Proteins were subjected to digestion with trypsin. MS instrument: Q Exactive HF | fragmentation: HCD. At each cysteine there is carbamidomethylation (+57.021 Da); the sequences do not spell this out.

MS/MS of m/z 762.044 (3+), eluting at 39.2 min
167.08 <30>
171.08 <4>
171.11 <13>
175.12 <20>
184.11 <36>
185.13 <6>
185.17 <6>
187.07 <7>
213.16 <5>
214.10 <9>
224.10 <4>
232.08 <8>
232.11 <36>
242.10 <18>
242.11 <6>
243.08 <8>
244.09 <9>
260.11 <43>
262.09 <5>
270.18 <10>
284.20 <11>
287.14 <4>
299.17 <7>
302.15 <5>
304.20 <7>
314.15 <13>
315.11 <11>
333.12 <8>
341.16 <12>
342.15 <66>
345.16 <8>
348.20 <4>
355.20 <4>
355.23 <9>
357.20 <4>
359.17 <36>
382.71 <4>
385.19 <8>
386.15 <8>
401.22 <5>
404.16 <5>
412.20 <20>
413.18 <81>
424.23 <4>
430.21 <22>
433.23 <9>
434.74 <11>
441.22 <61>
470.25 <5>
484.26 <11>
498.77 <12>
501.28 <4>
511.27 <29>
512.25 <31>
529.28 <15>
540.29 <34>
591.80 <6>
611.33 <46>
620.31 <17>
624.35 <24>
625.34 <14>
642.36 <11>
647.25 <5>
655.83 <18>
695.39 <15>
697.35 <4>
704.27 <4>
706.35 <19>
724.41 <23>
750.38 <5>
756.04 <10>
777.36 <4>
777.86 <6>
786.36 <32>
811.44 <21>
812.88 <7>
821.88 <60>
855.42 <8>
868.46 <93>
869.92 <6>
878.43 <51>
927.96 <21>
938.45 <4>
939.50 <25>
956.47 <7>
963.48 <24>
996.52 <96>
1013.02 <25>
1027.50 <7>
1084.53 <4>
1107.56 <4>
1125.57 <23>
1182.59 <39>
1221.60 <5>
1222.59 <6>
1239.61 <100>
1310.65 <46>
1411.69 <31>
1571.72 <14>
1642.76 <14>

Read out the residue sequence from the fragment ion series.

Charge 3+ and m/z 762.044 put the neutral mass of the precursor at 2283.110 Da.

The y ladder begins at 19.018 (water plus a proton) and is read from the C-terminus:
y1 175.12: +156.10 = R
y3 441.22: +266.10 = perhaps E + H (order unknown)
y4 540.29: +99.07 = V
y5 611.33: +71.04 = A
y6 724.41: +113.08 = L/I
y7 811.44: +87.03 = S
y8 868.46: +57.02 = G
y9 939.50: +71.04 = A
y10 996.52: +57.02 = G
y11 1125.57: +129.05 = E
y12 1182.59: +57.02 = G
y13 1239.61: +57.02 = G
y14 1310.65: +71.04 = A
y15 1411.69: +101.04 = T
y16 1571.72: +160.03 = C(+57.02)
y17 1642.76: +71.04 = A
Subtracting the last y ion from MH+: 641.36 = residues not identified by this step

b ladder from the N-terminus, baseline proton = 1.007:
b2 260.11: +259.10 = perhaps C(+57.02) + V, or M + Q (order unknown)
b3 359.17: +99.06 = V
b4 430.21: +71.04 = A
b5 529.28: +99.07 = V
b6 642.36: +113.08 = L/I

Putting the steps together: [259.10]VAVLACTAGGEGAGSLAV[266.10]R. This is not a full sequence. Read L as L or I.

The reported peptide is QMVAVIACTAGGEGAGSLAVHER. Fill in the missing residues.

The gap of 259.10 is QM, calculated 259.099.
The gap of 266.10 is HE, calculated 266.102.
Calculated mass 2283.110 Da; observed 2283.110 Da.

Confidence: 0.99
Annotation: 1239.61 = y13, 996.52 = y10, 868.46 = y8, 413.18 = b4-NH3, 342.15 = b3-NH3, 441.22 = y3, 821.88 = y17^2, 878.43 = y18^2, 1310.65 = y14, 611.33 = y5, 260.11 = b2, 1182.59 = y12, 232.11 = a2, 359.17 = b3, 540.29 = y4, 786.36 = y16^2, 512.25 = b5-NH3, 1411.69 = y15, 511.27 = b5-H2O, 939.50 = y9, 1013.02 = y21^2, 624.35 = b6-H2O, 963.48 = y20^2, 724.41 = y6, 1125.57 = y11, 430.21 = b4, 927.96 = y19^2, 811.44 = y7, 175.12 = y1, 412.20 = b4-H2O, 706.35 = y15^2, 242.10 = b2-H2O, 655.83 = y14^2, 620.31 = y13^2, 529.28 = b5, 695.39 = b7-H2O, 625.34 = b6-NH3, 1571.72 = y16, 1642.76 = y17, 171.11 = internal-VA, 341.16 = b3-H2O, 498.77 = y10^2, 642.36 = b6, 315.11 = internal-ACT-H2O, 284.20 = internal-AVI, 434.74 = y8^2, 756.04 = precursor-H2O^3, 270.18 = internal-VAV, 244.09 = internal-GGE, 355.23 = internal-AVIA, 232.08 = internal-AC, 333.12 = internal-ACT, 855.42 = b8-H2O, 243.08 = b2-NH3, 345.16 = internal-IAC, 1027.50 = b10-H2O, 956.47 = b9-H2O, 187.07 = internal-GE, 812.88 = y17-H2O^2, 185.17 = internal-VI-CO, 591.80 = y12^2, 1222.59 = y13-H2O M+1, 185.13 = internal-IA, 777.86 = y16-NH3^2, 401.22 = internal-MVAV, 470.25 = y9^2, 213.16 = internal-VI, 302.15 = internal-MVA, 1221.60 = y13-H2O, 262.09 = internal-CT, 404.16 = internal-ACTA, 697.35 = y15-H2O^2, 501.28 = a5, 777.36 = y16-H2O^2, 287.14 = y2-NH3, 1084.53 = b11-H2O, 1107.56 = y11-H2O